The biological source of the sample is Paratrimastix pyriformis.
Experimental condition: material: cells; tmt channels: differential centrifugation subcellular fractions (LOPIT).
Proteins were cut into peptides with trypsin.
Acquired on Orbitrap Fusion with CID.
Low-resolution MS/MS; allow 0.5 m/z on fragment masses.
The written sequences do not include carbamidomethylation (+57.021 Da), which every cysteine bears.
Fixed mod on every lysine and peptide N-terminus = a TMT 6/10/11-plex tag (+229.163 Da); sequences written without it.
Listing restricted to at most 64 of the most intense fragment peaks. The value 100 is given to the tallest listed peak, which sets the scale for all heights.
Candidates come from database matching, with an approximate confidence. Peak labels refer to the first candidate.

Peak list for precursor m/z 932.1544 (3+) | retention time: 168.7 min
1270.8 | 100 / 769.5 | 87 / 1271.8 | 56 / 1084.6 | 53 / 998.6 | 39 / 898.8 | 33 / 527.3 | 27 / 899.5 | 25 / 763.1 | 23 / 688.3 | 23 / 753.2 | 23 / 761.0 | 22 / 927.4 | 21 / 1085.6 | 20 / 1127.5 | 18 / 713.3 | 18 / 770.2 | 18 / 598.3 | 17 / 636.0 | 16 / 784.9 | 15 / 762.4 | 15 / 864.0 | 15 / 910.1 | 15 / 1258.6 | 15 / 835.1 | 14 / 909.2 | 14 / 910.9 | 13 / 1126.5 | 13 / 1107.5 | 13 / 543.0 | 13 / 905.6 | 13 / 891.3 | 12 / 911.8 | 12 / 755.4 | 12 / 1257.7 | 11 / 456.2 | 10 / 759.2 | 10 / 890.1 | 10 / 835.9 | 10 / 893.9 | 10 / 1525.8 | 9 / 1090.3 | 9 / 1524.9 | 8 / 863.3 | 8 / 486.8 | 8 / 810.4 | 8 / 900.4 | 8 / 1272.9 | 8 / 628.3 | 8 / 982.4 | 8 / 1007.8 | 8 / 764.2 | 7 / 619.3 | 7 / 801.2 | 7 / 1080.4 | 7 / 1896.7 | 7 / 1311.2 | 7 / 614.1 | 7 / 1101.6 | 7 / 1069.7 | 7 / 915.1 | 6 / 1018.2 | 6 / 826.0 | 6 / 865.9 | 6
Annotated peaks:
688.3: y6
759.2: y7
927.4: y9
998.6: y10
1069.7: y11
1257.7: y13
1524.9: y16
763.1: y16^2
614.1: b4
1084.6: b8
1270.8: b9
636.0: b9^2
769.5: b12^2
835.1: b13^2
863.3: b14^2
898.8: b15^2
826.0: b13-H2O^2
890.1: b15-H2O^2
543.0: b8^2 or b3
1126.5: y12 or y22^2
1085.6: b8 13C
1271.8: b9 13C
1525.8: y16 13C
Ranking:
1. ESPAFPLLWPGIMGAAPAAPTEADR | secure
Modified residues: only the fixed ones | Chemical formula: C125[13C]4H197N30[15N]O36S | Matched intensity: 54% | Taxon: Paratrimastix pyriformis | Stretches of unproven order: E1-A4, F5-L8, P10-I12, P17-A18, P20-R25